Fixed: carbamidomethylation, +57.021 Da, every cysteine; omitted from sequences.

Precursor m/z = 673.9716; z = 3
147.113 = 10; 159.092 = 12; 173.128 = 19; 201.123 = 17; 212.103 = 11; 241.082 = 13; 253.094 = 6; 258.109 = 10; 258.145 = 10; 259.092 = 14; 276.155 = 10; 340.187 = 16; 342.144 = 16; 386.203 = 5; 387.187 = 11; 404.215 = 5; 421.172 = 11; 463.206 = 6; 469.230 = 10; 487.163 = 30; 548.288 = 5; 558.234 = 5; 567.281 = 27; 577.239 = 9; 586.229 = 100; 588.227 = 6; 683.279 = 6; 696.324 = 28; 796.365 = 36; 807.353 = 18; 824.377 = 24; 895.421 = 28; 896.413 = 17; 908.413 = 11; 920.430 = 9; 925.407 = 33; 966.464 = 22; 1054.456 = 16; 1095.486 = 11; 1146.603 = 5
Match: DHAM(diox)VPLEEAAQEYQEK (probable)
PTMs: dioxidation on M4
Elemental formula: C85H130N22O33S
Precursor error: +1.9 ppm
Cleavages seen: 14 of 16
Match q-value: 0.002
Measured neutral mass: 2018.893 Da
Residues whose order the peaks leave open: D1-H2, A3-M4
Annotated peaks:
- b5, 586.23
- b7, 796.37
- b8, 925.41
- b4, 487.16
- y7, 895.42
- y5, 696.32
- y4, 567.28
- y6, 824.38
- y8, 966.46
- y6-NH3, 807.35
- b6++, 342.14
- internal-PLE, 340.19
- b9, 1054.46
- internal-EE, 259.09
- internal-EE-H2O, 241.08
- internal-QEY, 421.17
- y3-NH3, 387.19
- y9, 1095.49
- internal-PLEE, 469.23
- y2-H2O, 258.15
- y2, 276.16
- y1, 147.11
- internal-QE, 258.11
- b6, 683.28
- b8++, 463.21
- b2, 253.09
- y3-H2O, 386.20
- a5, 558.23
- y3, 404.22

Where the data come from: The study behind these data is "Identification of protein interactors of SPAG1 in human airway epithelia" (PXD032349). Source species: Homo sapiens. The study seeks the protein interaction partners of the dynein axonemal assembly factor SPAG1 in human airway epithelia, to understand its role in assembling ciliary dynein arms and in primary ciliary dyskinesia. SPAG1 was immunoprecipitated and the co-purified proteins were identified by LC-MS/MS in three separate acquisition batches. Proteins were subjected to digestion with trypsin. Spectra were recorded on Q Exactive HF using HCD fragmentation.